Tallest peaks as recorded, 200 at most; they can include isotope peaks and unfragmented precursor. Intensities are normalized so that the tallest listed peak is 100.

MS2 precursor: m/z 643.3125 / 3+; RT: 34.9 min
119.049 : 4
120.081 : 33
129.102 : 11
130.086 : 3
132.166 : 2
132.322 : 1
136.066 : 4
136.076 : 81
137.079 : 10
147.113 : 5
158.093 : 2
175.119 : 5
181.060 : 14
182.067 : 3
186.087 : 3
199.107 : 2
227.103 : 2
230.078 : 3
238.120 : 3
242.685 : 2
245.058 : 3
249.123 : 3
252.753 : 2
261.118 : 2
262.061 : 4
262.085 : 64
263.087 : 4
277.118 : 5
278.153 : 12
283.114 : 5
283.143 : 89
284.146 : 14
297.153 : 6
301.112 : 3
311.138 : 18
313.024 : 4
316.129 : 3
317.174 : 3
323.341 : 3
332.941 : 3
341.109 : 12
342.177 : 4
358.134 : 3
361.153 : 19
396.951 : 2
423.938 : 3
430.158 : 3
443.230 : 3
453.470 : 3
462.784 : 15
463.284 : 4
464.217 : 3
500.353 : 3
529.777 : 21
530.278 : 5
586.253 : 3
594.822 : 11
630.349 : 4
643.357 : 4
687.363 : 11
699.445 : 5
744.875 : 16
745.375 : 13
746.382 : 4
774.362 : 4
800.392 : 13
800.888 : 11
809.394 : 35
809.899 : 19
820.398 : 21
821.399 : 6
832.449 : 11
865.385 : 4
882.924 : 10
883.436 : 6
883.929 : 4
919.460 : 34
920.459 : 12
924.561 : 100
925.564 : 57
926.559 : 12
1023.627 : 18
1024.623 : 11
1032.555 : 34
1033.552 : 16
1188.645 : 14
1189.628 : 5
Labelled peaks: 147.113: y1 +K, 278.153: y2 +M, 464.217: y4 +GE, 820.398: y7 +NNK, 919.460: y8 +V, 1032.555: y9 +I, 1188.645: y11 +GV, 594.822: y11(2+), 630.349: y12(2+) +A, 687.363: y13(2+) +N, 744.875: y14(2+) +D, 809.394: y15(2+) +E, 882.924: y16(2+) +F, 311.138: b2 +YF, 129.102: y1-H2O, 130.086: y1-NH3, 800.392: y15-H2O(2+), 283.143: a2, 158.093: int. NA-CO, 186.087: int. NA, 230.078: int. DN, 249.123: int. FE-CO, 277.118: int. FE, 301.112: int. DNA, 342.177: int. NAGV, 358.134: int. DNAG, 430.158: int. EDNA, 120.081: Imm-F, 136.076: Imm-Y, 137.079: Imm-Y M+1, 284.146: a2 M+1, 745.375: y14(2+) M+1, 800.888: y15-H2O(2+) M+1, 809.899: y15(2+) M+1, 821.399: y7 M+1, 920.459: y8 M+1, 1033.552: y9 M+1
Candidates, best first:
* YFEDNAGVIVNNKGEMK (prob. 0.99)
Monoisotopic mass: 1926.9146 Da; Protein match: Large ribosomal subunit protein uL14 (RPL23, P62829); Position in protein: 97-113; Neutral mass: 1926.916 Da; Order taken from the database: G7-V8, N11-K13, G14-E15

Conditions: The sample was prepared from Homo sapiens. Fragmentation used: HCD.